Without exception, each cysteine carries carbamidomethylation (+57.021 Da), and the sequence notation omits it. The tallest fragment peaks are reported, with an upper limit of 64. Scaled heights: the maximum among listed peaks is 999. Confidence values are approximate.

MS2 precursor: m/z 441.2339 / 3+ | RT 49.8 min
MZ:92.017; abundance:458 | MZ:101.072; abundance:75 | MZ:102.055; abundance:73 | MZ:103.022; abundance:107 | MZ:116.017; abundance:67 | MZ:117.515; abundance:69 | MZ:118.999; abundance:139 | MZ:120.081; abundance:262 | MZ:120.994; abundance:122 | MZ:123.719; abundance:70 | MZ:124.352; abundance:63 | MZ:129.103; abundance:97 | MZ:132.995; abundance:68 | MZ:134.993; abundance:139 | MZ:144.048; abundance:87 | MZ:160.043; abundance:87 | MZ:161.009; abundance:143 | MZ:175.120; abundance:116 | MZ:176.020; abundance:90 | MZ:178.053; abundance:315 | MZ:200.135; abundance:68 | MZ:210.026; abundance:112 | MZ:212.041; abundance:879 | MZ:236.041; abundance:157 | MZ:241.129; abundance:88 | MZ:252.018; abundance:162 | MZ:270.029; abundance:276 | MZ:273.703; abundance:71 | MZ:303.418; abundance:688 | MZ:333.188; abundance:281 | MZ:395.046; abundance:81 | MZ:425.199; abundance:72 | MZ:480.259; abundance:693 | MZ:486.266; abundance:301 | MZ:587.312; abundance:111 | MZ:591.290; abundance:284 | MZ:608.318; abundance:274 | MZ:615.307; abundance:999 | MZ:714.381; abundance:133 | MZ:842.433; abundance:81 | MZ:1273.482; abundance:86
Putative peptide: TRIDEVQFGTR (confidence 99%)
Precursor mass error: +1.0 ppm | Explained intensity: 44% | Bond coverage: 6 of 10 | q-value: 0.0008 | Source protein: Paired amphipathic helix protein Sin3a (Dvir\GJ20103, B4LL09) | Position in protein: 5-15 | Species: Drosophila virilis | Precursor neutral mass: 1320.680 Da | Order not shown by the fragments: T1-D4, G9-T10
Fragment ions:
* 101.072 = Imm-Q
* 102.055 = Imm-E
* 120.081 = Imm-F
* 175.120 = y1+
* 241.129 = b2-NH3+
* 333.188 = y3+
* 480.259 = y4+
* 486.266 = b4+
* 587.312 = a5+
* 591.290 = y5-NH3+
* 608.318 = y5+
* 615.307 = b5+
* 714.381 = b6+
* 842.433 = b7+

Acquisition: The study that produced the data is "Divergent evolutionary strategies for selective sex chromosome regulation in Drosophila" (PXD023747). Sampled organism(s): Drosophila virilis. FLAG pull-down; on-bead trypsin digestion, reduction, alkylation, desalting; Ultimate 3000 nanoLC, 15 cm ReproSil C18-AQ column, 50-min acetonitrile gradient; Q Exactive HF, data-dependent top-10 acquisition, label-free. Sample details: treatment: FLAG pull-down of MSL2vir-FLAG; extract: anti-FLAG affinity purification, on-bead tryptic digest. The digest was prepared with trypsin. Fragment spectra were generated by HCD and measured on Q Exactive HF.